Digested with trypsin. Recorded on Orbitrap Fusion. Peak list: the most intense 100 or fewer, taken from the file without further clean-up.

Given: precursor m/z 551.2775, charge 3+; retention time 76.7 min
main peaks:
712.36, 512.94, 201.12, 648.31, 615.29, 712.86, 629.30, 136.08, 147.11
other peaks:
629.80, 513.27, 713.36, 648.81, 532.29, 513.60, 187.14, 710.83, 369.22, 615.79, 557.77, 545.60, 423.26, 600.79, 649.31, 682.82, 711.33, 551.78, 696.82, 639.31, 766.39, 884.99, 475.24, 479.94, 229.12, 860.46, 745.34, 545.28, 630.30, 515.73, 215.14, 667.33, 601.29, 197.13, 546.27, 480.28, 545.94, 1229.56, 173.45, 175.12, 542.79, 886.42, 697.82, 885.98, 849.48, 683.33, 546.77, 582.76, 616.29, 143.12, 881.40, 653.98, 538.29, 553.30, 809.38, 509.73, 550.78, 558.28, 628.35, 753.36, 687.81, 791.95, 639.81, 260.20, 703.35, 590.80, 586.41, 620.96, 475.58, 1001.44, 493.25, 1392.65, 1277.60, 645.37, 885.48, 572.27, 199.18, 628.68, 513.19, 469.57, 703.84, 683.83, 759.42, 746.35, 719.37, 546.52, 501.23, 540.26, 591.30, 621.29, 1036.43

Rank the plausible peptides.
DLKDREEVEDYLK
Est. probability: 99%

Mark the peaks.
- 136.08: immonium Y
- 147.11: y1
- 201.12: a2
- 229.12: b2
- 260.20: y2
- 423.26: y3
- 475.24: y11+++
- 475.58: y11+++ 13C
- 493.25: b8++
- 512.94: y12+++
- 513.27: y12+++ 13C
- 513.60: y12+++ 13C2
- 538.29: y4
- 545.28: p-H2O+++
- 545.60: p-NH3+++
- 545.94: p-NH3+++ 13C
- 546.27: p-NH3+++ 13C2
- 557.77: b9++
- 558.28: b9++ 13C
- 590.80: y9++
- 591.30: y9++ 13C
- 615.29: b10++
- 615.79: b10++ 13C
- 616.29: b10++ 13C2
- 628.35: b5
- 639.31: y10-H2O++
- 639.81: y10-H2O++ 13C
- 648.31: y10++
- 648.81: y10++ 13C
- 649.31: y10++ 13C2
- 667.33: y5
- 687.81: b11-H2O++
- 696.82: b11++
- 703.35: y11-H2O++
- 703.84: y11-NH3++
- 712.36: y11++
- 712.86: y11++ 13C
- 713.36: y11++ 13C2
- 753.36: b12++
- 766.39: y6
- 886.42: b7
- 1229.56: b10
- 1277.60: y10-H2O
- 1392.65: b11